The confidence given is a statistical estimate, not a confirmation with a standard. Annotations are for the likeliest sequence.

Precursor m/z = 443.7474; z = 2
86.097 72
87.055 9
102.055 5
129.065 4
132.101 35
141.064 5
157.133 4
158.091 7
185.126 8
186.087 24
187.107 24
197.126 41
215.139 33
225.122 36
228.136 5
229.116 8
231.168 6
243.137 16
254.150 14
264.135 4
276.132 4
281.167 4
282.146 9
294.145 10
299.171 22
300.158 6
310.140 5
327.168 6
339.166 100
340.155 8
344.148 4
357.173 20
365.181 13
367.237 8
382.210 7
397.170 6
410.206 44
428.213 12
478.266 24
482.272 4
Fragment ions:
132.101	y1
231.168	y2
243.137	b2
357.173	b3
428.213	b4
225.122	b2-H2O
339.166	b3-H2O
340.155	b3-NH3
410.206	b4-H2O
102.055	a1
215.139	a2
157.133	internal AI-CO
158.091	internal NA-CO
185.126	internal AI
186.087	internal NA
228.136	internal LN
229.116	internal ID
299.171	internal LNA
300.158	internal AID
86.097	immonium L/I
87.055	immonium N
Putative peptide: ELNAIDVL
Certainty: 99%
Calculated mass: 885.4807 Da
Intensity explained: 71%
Bond coverage: 5 of 7
Observed mass: 885.480 Da
Order taken from the database: E1-L2, I5-D6

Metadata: Phosphoproteomic-style LC-MS/MS runs of what is probably Klebsiella pneumoniae, with peptides enriched by hydroxy acid-modified metal oxide chromatography (HAMMOC). Runs include enriched samples, a precipitate fraction and a magA-labelled sample set, each in duplicate. Peptides were generated by digestion with trypsin.